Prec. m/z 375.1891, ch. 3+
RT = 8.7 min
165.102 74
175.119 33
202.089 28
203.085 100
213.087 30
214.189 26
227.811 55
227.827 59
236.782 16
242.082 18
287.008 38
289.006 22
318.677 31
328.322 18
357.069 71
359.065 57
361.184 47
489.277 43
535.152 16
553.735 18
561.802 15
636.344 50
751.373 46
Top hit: FQPDFKADR
Posterior probability: 99%
Mods: none; Theoretical neutral mass: 1122.5458 Da; Error: -0.3 ppm; Explained intensity: 27%; Bonds covered: 5 of 8; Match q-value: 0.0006; Observed mass: 1122.545 Da
Assigned peaks: 175.119: y1, 318.677: y5(2+), 361.184: y3, 489.277: y4, 636.344: y5, 751.373: y6

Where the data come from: Digestion was done with trypsin. Data acquired on Orbitrap Exploris 240.